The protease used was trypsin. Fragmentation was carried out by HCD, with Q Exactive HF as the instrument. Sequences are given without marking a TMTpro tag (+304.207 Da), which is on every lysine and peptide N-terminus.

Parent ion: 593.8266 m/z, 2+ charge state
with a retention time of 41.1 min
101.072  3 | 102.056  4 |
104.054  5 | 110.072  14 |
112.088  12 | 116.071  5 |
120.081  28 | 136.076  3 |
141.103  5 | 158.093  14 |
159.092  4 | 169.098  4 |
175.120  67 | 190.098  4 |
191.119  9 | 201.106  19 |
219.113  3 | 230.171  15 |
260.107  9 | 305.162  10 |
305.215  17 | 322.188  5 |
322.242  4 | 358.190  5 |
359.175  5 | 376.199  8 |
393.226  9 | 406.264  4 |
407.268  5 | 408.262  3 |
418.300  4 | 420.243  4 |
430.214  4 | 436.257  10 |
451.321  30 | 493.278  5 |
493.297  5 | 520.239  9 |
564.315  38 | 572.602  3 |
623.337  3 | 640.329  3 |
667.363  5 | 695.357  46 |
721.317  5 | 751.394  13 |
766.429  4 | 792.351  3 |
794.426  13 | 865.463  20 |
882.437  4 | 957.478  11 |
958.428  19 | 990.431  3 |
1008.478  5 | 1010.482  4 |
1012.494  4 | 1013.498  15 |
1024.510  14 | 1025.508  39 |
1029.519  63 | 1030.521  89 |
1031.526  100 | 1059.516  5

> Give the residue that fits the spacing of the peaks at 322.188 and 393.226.
gap=71.038; residue=alanine (A); residue mass=71.037

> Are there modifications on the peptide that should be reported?
No.

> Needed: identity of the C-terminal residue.
R, that is, arginine.

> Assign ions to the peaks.
175.120	y1+ +R
322.188	y2+ +F
393.226	y3+ +A
623.337	y5+ +MV
751.394	y7+ +GA
376.199	y7++
436.257	b1+ +M
493.278	b2+ +G
564.315	b3+ +A
695.357	b4+ +M
794.426	b5+ +V
865.463	b6+ +A
158.093	y1-NH3+
305.162	y2-NH3+
408.262	a1+
667.363	a4+
766.429	a5+
260.107	internal GAM
359.175	internal GAMV
104.054	immonium M
112.088	immonium R-NH3
120.081	immonium F
305.215	tag ion

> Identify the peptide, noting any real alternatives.
MGAMVAFR
Posterior probability: 0.99

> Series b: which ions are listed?
b1, b2, b3, b4, b5 and b6.

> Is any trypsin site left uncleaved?
None.

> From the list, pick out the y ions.
y1, y2, y3, y5 and y7.